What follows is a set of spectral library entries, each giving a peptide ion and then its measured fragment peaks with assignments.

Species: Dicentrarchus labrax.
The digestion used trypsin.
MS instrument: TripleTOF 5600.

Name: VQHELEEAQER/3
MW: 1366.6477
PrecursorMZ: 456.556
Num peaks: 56
102.050 5
110.072 7 imm H
129.103 5
130.051 3
170.936 3
172.912 7
175.119 11 y1
177.082 3
197.130 7
221.117 8
229.135 7
239.111 5 b4-NH3^2
248.110 10
249.101 16
250.925 12
252.925 8
267.112 8
304.163 22 y2
365.194 10 b3
378.862 13
378.993 8
415.185 8 y3-NH3
432.219 45 y3
433.713 10
450.900 10
494.234 24 b4
503.256 100 y4
571.266 8
580.324 9
606.282 10
607.315 20 b5
614.286 14 y5-H2O
621.294 10
632.300 53 y5
638.328 8
726.339 10
736.355 35 b6
737.371 7
743.343 7 y6-H2O
744.332 10
761.344 33 y6
766.343 14
767.363 2
838.417 5
848.424 8
865.416 5 b7
866.410 18
874.434 7 y7
937.424 7
967.440 3
986.467 7
1004.457 7
1009.464 2
1151.546 2
1351.633 10
1368.671 86
Assignment confidence: firm

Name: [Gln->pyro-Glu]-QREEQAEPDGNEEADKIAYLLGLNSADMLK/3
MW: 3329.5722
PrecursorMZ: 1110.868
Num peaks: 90
129.104 5 y1-H2O
147.113 2 y1
210.107 1
226.113 1
244.132 1
260.202 1 y2
268.147 2
274.108 2
297.160 1
315.166 1 internal ADK
341.179 1
348.194 2 internal IAY
391.244 5 y3
397.183 1 b3
476.278 2
506.264 3 y4
513.189 2
518.302 2
526.218 5 b4
573.242 1
577.310 1 y5
625.227 1
642.218 1
654.281 9 b5
655.307 1
662.341 1
664.339 4 y6
669.386 1
671.342 2
678.373 1
697.321 2 a6
708.297 2 b6-NH3
725.315 9 b6
761.383 2
775.474 2
778.369 7 y7
791.415 2
822.396 2
825.444 3
825.976 2
826.369 6 a7
828.301 3
854.360 62 b7
868.381 5
891.464 6 y8
892.433 2
947.945 3
948.480 31 y9
951.410 2 b8
956.383 5
961.930 6 b17^2
962.470 9
997.445 9 b18^2
1061.563 22 y10
1066.444 20 b9
1069.499 2
1075.581 4
1078.535 2
1078.928 2
1105.523 3
1107.449 2
1112.515 2
1136.028 1
1140.522 5
1174.645 14 y11
1175.627 3
1188.637 1
1191.622 1
1220.585 2 b22^2
1237.505 5 b11
1285.567 2
1303.595 5
1334.641 2
1337.709 13 y12
1339.576 2
1351.712 2
1366.576 6 b12
1408.736 15 y13
1416.666 5
1422.753 4
1467.561 1
1478.597 1
1495.602 9 b13
1904.820 3 b17-H2O
2265.171 1 y21
2383.130 3 b21
2477.211 4 y23
2940.332 5 b27
3312.639 3
3330.582 100 p
Assignment confidence: firm

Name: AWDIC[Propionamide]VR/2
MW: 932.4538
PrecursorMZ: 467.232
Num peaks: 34
132.081 5
170.061 3
187.089 8
197.128 2
214.935 2
230.130 13 a2
232.883 2
258.123 26 b2
292.951 3
308.922 3
310.905 14
342.837 4
370.871 10
373.147 8 b3
387.101 6
388.891 16
389.036 9
431.736 4
448.235 16 y3
461.264 5
486.230 3 b4
514.817 4
515.300 3
542.313 2
561.324 23 y4
579.827 4
599.866 2
600.341 2
676.347 100 y5
691.927 2
720.423 2
862.423 7 y6
872.421 2
881.563 5
Assignment confidence: good